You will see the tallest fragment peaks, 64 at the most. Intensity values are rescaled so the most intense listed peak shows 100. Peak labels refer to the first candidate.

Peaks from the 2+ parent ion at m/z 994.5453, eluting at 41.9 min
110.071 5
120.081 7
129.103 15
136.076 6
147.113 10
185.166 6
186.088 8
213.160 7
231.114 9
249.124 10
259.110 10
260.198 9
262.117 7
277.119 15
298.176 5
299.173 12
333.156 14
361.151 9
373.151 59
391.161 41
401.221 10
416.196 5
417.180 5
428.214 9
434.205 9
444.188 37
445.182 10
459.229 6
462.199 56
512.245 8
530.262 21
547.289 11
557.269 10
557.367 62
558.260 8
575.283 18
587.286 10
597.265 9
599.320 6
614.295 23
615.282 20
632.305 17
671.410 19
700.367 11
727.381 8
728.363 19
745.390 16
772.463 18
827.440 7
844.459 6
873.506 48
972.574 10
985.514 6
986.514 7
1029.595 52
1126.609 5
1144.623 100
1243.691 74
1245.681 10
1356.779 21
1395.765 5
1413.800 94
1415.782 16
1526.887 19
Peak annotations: [(120.081, "imm(F)"), (129.103, "y1-H2O"), (147.113, "y1"), (185.166, "LV-CO internal"), (186.088, "NA internal"), (213.160, "LV internal"), (249.124, "a2"), (259.110, "b2-H2O"), (260.198, "y2"), (277.119, "b2"), (298.176, "PSL internal"), (299.173, "NAL internal"), (333.156, "FNA internal"), (373.151, "b3-H2O"), (391.161, "b3"), (434.205, "a4"), (444.188, "b4-H2O"), (462.199, "b4"), (547.289, "a5"), (557.269, "b5-H2O"), (557.367, "y5"), (558.260, "b5-NH3"), (575.283, "b5"), (614.295, "b6-H2O"), (615.282, "b6-NH3"), (632.305, "b6"), (671.410, "y6"), (727.381, "b7-H2O"), (728.363, "b7-NH3"), (745.390, "b7"), (772.463, "y7"), (844.459, "b8"), (873.506, "y8"), (972.574, "y9"), (1029.595, "y10"), (1126.609, "y11-H2O"), (1144.623, "y11"), (1243.691, "y12"), (1356.779, "y13"), (1413.800, "y14"), (1526.887, "y15")]
Candidates:
* EFNALGLVDGVTTNPSLIK, probability 99%
Formula: C89H146N22O29; Calculated monoisotopic mass: 1987.0626 Da; Mass error: +6.8 ppm; Explained intensity: 84%; Bond coverage: 15 of 18; Source protein: Probable transaldolase (tal, Q6LXP1); Taxon: Methanococcus maripaludis; Order not fixed by the main ion series: E1-F2, P15-L17

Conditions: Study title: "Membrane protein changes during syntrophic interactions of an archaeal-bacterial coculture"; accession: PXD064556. Species listed for the study: Nitratidesulfovibrio vulgaris str. Hildenborough and Methanococcus maripaludis S2. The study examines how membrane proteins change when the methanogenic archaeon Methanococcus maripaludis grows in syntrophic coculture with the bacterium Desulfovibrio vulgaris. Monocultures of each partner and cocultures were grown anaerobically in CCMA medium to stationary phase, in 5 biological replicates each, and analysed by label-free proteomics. Cleavage enzyme: trypsin. Setup: Orbitrap Exploris 480, HCD.